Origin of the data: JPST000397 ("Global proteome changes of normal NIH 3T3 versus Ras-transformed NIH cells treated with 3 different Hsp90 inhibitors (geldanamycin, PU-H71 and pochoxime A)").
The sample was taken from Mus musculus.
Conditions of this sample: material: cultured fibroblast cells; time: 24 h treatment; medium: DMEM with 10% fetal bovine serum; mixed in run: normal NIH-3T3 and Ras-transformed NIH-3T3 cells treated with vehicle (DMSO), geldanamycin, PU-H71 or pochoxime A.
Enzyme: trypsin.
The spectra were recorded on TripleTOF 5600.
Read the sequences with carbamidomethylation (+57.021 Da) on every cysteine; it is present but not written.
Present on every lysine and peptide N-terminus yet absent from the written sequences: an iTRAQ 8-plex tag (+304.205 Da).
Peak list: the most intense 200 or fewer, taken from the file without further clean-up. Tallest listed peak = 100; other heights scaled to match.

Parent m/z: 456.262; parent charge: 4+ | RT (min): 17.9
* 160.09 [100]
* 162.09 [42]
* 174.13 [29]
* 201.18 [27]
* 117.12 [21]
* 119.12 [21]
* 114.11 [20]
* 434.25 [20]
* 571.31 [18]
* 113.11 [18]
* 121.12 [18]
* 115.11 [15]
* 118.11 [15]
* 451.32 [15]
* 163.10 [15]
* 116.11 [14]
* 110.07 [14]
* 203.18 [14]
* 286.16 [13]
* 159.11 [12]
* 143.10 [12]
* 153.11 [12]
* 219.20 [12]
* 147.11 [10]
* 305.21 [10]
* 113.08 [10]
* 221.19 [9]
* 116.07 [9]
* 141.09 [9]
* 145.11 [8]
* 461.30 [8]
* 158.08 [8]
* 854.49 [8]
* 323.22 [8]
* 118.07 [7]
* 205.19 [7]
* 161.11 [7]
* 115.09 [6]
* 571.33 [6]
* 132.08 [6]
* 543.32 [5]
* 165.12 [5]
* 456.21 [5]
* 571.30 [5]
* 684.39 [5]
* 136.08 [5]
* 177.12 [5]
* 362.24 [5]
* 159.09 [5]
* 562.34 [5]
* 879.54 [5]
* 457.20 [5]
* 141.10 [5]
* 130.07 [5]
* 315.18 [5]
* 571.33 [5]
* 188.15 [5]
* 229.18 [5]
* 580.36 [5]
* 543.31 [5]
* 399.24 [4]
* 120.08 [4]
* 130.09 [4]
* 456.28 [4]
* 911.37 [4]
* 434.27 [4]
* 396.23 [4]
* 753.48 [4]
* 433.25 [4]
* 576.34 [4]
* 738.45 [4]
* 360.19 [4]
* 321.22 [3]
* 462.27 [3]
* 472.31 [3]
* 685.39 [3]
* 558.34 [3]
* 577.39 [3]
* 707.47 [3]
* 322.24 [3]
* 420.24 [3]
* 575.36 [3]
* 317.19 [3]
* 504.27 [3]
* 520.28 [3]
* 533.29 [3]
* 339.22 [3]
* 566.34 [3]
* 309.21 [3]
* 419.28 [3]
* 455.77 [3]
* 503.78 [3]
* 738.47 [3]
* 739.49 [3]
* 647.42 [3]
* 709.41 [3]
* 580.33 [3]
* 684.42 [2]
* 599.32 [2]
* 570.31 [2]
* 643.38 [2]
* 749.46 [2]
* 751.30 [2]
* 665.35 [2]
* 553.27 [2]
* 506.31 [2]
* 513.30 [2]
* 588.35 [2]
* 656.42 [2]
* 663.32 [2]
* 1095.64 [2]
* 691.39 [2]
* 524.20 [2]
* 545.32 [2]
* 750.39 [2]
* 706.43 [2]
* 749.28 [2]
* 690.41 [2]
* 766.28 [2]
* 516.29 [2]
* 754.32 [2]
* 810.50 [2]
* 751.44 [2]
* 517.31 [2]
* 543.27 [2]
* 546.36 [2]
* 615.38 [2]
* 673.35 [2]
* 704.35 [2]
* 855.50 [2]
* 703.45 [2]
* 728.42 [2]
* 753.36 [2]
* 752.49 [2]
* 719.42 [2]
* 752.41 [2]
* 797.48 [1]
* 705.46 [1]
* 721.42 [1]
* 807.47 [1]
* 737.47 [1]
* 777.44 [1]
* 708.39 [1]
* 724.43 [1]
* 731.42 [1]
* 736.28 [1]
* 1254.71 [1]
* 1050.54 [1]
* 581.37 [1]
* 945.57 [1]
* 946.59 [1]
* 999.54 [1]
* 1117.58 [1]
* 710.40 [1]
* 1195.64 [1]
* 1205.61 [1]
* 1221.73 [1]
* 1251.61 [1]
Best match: EHLLGSTAEEK
Estimated probability: 99%
Other contenders: nothing close
PTMs: only the fixed ones
Elemental formula: C65[13C]14H132N20[15N]2O26
Bonds covered: 8 of 10
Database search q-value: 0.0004
Order not shown by the fragments: S6-A8
Explained peaks: 451.32 y1 | 580.36 y2 | 709.41 y3 | 434.25 b1 | 571.31 b2 | 286.16 b2++ | 684.39 b3 | 797.48 b4 | 399.24 b4++ | 854.49 b5 | 562.34 y2-H2O | 691.39 y3-H2O | 504.27 y7-H2O++ | 462.27 b6-H2O++ | 543.32 a2 | 110.07 H immonium | 305.21 intact tag | 113.11 reporter ion | 114.11 reporter ion | 115.11 reporter ion | 116.11 reporter ion | 117.12 reporter ion | 118.11 reporter ion | 119.12 reporter ion | 121.12 reporter ion | 685.39 b3 iso1 | 855.50 b5 iso1